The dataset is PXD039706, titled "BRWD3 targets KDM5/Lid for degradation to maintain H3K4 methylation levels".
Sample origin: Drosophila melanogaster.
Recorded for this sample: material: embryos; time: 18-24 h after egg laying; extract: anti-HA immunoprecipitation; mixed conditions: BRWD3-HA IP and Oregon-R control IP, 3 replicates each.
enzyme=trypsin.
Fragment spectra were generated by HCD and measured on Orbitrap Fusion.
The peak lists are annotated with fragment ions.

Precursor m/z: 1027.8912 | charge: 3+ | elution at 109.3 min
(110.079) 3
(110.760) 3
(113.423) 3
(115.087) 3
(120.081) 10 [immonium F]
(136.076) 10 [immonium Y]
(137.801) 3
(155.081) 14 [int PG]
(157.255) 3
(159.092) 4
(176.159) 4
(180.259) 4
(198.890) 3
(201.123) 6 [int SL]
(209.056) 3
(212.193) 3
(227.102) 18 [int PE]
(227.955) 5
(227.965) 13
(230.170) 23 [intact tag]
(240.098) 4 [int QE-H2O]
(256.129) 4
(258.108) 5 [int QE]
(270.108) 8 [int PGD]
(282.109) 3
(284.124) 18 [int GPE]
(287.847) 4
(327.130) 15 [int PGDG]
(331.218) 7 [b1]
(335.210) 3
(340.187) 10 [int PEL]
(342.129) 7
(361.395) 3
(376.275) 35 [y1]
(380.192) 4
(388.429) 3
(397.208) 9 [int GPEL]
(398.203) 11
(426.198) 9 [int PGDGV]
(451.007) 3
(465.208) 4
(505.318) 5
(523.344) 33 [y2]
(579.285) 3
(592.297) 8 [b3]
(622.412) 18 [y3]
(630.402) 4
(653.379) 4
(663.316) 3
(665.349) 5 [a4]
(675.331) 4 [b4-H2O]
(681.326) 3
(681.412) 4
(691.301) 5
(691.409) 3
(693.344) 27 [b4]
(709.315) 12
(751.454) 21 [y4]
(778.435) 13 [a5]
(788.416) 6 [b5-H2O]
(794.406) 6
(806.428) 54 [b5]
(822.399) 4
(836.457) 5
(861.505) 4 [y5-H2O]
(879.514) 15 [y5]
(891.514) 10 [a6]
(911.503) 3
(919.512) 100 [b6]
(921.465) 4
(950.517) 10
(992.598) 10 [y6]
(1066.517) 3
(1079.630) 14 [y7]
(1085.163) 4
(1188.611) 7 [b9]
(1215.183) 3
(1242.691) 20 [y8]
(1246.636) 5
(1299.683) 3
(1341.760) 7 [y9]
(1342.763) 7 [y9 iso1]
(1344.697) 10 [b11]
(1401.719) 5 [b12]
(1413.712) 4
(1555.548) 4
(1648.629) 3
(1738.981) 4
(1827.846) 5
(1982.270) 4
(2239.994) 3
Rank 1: [TMT6plex]-TTC[Carbamidomethyl]TLIPGDGVGPELVYSLQEVFK[TMT6plex] [confident]
Modifications: a TMT 6/10/11-plex tag on the N-terminus, carbamidomethylation on C3 and a TMT 6/10/11-plex tag on K24
Elemental formula: C134[13C]8H227N29[15N]2O42S
Theoretical neutral mass: 3080.6510 Da
Explained intensity: 72%
Backbone bonds with an ion: 17 of 23
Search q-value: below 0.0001
Protein: Isocitric dehydrogenase subunit beta (Idh3b, Q9VD58)
Taxon: Drosophila melanogaster
Order not shown by the fragments: T2-C3, P7-D9, G10-V11, P13-L15